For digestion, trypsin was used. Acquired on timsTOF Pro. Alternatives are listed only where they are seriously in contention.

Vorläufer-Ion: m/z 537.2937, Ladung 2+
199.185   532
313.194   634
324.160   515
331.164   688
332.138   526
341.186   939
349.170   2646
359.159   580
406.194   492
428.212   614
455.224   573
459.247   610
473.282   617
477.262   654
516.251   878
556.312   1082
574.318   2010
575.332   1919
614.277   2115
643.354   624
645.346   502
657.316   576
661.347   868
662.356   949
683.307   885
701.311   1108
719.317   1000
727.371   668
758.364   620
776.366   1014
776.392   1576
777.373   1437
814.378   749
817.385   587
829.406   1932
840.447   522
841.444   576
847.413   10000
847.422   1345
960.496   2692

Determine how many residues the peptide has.
Number of residues: 10.

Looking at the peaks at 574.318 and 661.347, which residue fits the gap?
A gap of 87.029 fits serine (S), residue mass 87.032.

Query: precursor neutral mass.
1072.573 Da, the result of (m/z minus 1.00728) times 2.

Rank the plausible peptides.
LIADSPKDSK - 99%

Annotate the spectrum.
847.413 y8, 960.496 y9, 349.170 y3, 574.318 y5, 829.406 y8-H2O, 556.312 y5-H2O, 776.366 y7, 661.347 y6, 331.164 y3-H2O, 477.262 y4, 758.364 y7-H2O, 428.212 internal DSPK, 840.447 b8

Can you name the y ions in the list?
y3, y4, y5, y6, y7, y8 and y9.